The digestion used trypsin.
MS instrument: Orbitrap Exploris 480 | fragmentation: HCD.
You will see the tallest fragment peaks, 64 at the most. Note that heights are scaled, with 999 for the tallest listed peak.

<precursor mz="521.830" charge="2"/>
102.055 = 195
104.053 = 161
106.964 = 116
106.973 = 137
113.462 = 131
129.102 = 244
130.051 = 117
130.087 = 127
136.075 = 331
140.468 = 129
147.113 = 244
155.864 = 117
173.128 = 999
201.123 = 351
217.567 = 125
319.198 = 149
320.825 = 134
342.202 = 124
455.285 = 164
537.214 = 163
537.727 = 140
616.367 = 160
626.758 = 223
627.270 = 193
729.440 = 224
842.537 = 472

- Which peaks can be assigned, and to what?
  147.113 [y1+ +K], 616.367 [y5+], 842.537 [y7+ +LL], 201.123 [b2+ +TV], 129.102 [y1-H2O+], 130.087 [y1-NH3+], 173.128 [a2+], 342.202 [int. LLD], 455.285 [int. LLDL]

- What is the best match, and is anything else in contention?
  TVLLDLIQK
Est. probability: 99%
Also possible: none

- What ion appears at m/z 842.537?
  The signal at m/z 842.537 is annotated y7+: the last 7 residues (LLDLIQK), charge 1+.

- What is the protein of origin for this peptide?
  Acetolactate synthase (ilvB, A0A4P9CD69), residues 322 to 330.

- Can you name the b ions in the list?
  b2.